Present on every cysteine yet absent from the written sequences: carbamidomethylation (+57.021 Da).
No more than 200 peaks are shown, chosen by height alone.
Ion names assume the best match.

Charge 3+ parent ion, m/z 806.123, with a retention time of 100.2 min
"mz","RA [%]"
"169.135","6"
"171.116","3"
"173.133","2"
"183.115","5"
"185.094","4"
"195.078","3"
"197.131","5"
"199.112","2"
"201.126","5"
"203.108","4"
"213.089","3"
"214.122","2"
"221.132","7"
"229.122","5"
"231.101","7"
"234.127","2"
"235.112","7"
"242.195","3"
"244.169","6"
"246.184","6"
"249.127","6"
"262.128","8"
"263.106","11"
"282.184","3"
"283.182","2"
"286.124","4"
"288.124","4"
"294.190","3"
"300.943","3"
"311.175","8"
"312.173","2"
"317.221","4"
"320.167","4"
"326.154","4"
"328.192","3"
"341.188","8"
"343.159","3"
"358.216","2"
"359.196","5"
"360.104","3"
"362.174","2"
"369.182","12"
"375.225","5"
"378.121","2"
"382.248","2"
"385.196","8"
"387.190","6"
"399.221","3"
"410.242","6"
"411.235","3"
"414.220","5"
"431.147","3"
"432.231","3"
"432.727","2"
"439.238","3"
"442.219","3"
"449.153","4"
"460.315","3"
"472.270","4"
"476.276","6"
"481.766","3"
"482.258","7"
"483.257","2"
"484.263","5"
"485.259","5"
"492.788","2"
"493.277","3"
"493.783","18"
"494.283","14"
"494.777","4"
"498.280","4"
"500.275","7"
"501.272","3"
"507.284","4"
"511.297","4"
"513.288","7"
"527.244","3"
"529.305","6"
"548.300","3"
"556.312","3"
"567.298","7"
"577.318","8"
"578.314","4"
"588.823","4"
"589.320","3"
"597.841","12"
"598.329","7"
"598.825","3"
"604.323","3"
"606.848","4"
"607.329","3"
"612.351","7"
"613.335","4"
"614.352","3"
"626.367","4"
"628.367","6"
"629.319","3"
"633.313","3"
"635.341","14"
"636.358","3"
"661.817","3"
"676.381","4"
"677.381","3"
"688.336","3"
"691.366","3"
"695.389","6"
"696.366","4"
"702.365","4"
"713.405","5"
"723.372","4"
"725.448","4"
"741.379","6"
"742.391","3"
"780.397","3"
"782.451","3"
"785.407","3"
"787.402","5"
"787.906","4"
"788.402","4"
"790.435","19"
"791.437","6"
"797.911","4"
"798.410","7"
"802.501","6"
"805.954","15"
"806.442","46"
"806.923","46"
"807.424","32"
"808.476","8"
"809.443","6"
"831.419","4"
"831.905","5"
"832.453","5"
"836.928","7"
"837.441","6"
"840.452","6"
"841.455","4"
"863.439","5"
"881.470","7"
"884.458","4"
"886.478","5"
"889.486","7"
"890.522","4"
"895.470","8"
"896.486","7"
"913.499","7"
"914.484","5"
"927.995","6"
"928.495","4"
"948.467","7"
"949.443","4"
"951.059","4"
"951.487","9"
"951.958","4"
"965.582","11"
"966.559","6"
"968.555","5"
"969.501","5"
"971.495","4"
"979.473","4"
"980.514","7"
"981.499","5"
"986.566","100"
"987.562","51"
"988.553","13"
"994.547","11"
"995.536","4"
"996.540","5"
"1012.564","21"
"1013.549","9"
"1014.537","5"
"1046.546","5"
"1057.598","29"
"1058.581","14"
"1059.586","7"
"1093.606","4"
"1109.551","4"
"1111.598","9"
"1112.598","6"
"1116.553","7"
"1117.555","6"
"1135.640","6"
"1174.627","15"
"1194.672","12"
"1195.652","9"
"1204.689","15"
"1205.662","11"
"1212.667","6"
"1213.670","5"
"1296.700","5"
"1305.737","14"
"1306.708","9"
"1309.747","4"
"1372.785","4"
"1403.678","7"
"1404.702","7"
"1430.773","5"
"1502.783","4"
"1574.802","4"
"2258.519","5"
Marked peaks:
y2+: 246.184
y3+: 375.225
y4+: 476.276
y5+: 577.318
y6+: 676.381
y7+: 790.435
y8+: 889.486
y9+: 986.566
y9++: 493.783
y10+: 1057.598
y10++: 529.305
y11+: 1204.689
y12+: 1305.737
y21++: 1093.606
b2+: 231.101
b3+: 288.124
b4+: 387.190
b5+: 500.275
b6+: 628.367
b8+: 782.451
b9+: 913.499
b10+: 1012.564
b11+: 1111.598
b11++: 556.312
b12+: 1212.667
b12++: 606.848
b14+: 1430.773
y9-H2O+: 968.555
y9-NH3++: 485.259
y15-NH3++: 809.443
y16-H2O++: 837.441
y17-NH3++: 886.478
y22-NH3++: 1135.640
b2-H2O+: 213.089
b4-H2O+: 369.182
b5-H2O+: 482.258
b9-H2O+: 895.470
b10-H2O+: 994.547
b10-NH3+: 995.536
b12-H2O+: 1194.672
b12-NH3+: 1195.652
b12-H2O++: 597.841
b12-NH3++: 598.329
a2+: 203.108
a4+: 359.196
internal PV-CO: 169.135
internal VT-H2O: 183.115
internal PV: 197.131
internal VT: 201.126
internal VN: 214.122
internal TF-CO: 221.132
internal EV: 229.122
internal TF: 249.127
internal PGM: 286.124
internal PVN: 311.175
internal PGMV: 385.196
internal PVNV: 410.242
internal KPGM: 414.220
internal PGMVV: 484.263
b5-H2O+ M+1: 483.257
y9++ M+1: 494.283
y6+ M+1: 677.381
y7+ M+1: 791.437
y9+ M+1: 987.562
b11+ M+1: 1112.598
b12+ M+1: 1213.670
Peptide candidates:
1) ETGVLKPGMVVTFAPVNVTTEVK (very strong)
Mods: none | Elemental formula: C109H182N26O33S | Explained intensity: 45% | Observed mass: 2415.347 Da | Specificity: one end was not made by the enzyme

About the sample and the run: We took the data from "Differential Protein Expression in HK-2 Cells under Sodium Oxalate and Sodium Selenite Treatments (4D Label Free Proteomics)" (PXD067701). The material is from Homo sapiens. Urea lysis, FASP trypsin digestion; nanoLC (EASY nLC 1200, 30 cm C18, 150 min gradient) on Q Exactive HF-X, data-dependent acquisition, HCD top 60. Sample conditions: strain: HK-2; material: cells. Digestion protease: trypsin. Fragmentation | HCD.